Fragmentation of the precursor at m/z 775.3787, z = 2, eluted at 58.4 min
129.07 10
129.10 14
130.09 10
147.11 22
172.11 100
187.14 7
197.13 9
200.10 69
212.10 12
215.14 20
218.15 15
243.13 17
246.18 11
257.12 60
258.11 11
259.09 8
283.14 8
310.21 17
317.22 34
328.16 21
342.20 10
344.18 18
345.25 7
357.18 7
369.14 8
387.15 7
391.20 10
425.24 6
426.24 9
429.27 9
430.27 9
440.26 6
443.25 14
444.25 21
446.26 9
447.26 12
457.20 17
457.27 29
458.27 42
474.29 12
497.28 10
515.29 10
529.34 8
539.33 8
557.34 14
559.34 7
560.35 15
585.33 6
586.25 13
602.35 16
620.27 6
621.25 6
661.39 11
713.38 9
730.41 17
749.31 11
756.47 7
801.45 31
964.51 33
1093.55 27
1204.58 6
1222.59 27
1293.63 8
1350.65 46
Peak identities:
y1 +K 147.11
y2 +V 246.18
y3 +V 345.25
y4 +E 474.29
y5 +Q 602.35
y6 +Q 730.41
y7 +A 801.45
y8 +Y 964.51
y9 +E 1093.55
y10 +E 1222.59
y11 +A 1293.63
y12 +G 1350.65
b1 +(+57.02)-A 129.07
b2 +A 200.10
b3 +G 257.12
b4 +A 328.16
b5 +E 457.20
b6 +E 586.25
b7 +Y 749.31
y1-18 129.10
y1-17 130.09
y4-17 457.27
y5-17 585.33
y6-17 713.38
y10-18 1204.58
a2 172.11
internal-QE 258.11
internal-EE 259.09
internal-QEV 357.18
internal-GAEE 387.15
Best match: (+57.02)-AAGAEEYAQQEVVK - high, 90%
Elemental formula: C66H104N18O25
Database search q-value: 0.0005
From protein: 2',3'-cyclic-nucleotide 3'-phosphodiesterase (Cnp, P16330)
Location: 261-274
Protein's organism: Mus musculus
Neutral mass: 1548.743 Da

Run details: Sampled organism(s): Mus musculus. Sample conditions: genotype: wild type. Enzyme: trypsin. Spectra from Q Exactive Plus, fragmentation method HCD.